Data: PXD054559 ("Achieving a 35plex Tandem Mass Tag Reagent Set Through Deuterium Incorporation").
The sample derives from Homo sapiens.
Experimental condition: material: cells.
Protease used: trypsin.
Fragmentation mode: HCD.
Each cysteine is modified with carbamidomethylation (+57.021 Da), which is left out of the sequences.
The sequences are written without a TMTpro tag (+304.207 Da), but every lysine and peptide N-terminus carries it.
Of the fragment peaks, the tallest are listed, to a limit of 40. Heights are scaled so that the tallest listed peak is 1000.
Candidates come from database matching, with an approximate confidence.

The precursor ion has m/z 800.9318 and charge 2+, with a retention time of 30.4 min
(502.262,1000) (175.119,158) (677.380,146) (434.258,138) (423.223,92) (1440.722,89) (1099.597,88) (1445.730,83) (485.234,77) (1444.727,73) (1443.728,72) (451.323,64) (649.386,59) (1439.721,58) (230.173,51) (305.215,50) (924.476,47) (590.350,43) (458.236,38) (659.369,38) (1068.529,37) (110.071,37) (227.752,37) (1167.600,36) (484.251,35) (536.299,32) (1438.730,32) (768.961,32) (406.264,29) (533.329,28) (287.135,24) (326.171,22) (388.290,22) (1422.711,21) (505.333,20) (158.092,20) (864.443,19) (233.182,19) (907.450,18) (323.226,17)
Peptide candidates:
* EVGSPPLDPTER | 0.99
Formula: C63[13C]7H114N16[15N]2O24 | Matched intensity: 73% | Cleavages seen: 6 of 11 | Organism: Homo sapiens | Stretches of unproven order: P5-D8, P9-E11
Fragment ions:
* 502.262 = y4
* 175.119 = y1
* 677.380 = b4
* 434.258 = b1
* 423.223 = int PPLD
* 1099.597 = b8
* 485.234 = y4-17
* 649.386 = a4
* 305.215 = intact tag
* 924.476 = y8
* 590.350 = b3
* 659.369 = b4-18
* 1068.529 = y10
* 1167.600 = y11
* 484.251 = y4-18
* 406.264 = a1
* 533.329 = b2
* 287.135 = y2-17
* 326.171 = int PLD
* 505.333 = a2
* 158.092 = y1-17
* 907.450 = y8-17